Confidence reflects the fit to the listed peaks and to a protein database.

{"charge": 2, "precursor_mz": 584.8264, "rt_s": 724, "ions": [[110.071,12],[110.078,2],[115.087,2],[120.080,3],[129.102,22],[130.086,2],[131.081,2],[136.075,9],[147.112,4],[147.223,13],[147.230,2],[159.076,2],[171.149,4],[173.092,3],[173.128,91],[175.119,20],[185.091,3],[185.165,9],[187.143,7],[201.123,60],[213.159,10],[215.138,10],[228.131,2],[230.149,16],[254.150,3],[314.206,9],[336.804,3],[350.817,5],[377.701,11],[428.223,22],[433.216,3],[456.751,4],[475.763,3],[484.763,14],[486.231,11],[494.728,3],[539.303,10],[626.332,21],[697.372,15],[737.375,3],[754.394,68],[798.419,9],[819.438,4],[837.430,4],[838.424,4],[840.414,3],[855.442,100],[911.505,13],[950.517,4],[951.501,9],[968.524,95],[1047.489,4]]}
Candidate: TVLTGASGH[Carbamidomethyl]LR (0.70)
Measured neutral mass: 1167.638 Da
Peak labels:
ion	m/z
immonium H	110.07
internal TG-CO	131.08
internal TG	159.08
a2	173.13
y1	175.12
internal VL-CO	185.17
internal LT-CO	187.14
b2	201.12
internal VL	213.16
internal LT	215.14
b3	314.21
y7++	377.70
y8++	428.22
y9-H2O++	475.76
y9++	484.76
y4	539.30
y5	626.33
y6	697.37
y7	754.39
y8-H2O	837.43
y8	855.44
y9-H2O	950.52
y9-NH3	951.50
y9	968.52

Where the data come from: Enzymatic digestion was performed using trypsin. Instrument = Orbitrap Fusion Lumos; fragmentation = HCD.